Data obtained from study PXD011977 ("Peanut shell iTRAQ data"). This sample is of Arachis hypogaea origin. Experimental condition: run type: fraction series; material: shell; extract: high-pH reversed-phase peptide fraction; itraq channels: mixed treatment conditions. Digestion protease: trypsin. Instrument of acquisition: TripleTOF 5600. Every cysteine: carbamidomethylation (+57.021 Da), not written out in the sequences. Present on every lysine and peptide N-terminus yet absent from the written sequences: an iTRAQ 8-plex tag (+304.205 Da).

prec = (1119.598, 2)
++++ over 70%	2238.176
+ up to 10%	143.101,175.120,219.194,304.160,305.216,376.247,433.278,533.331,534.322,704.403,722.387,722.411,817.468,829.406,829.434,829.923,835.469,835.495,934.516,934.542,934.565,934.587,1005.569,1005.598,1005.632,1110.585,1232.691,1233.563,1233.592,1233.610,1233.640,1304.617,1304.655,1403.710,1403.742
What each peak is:
175.120 y1
304.160 y2
376.247 b1
433.278 b2
534.322 b3
722.387 b5
817.468 b6-H2O
835.495 b6
934.542 b7
1005.598 b8
1110.585 p-H2O²⁺
1233.610 y11
1304.655 y12
1403.710 y13
Ranked matches:
  AGTTSIVAPEAGFVTLDER: firm, 99%
Calculated mass: 2237.1846 Da | Bonds covered: 9 of 18 | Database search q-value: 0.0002 | Observed mass: 2237.181 Da | Stretches of unproven order: T4-S5, P9-D17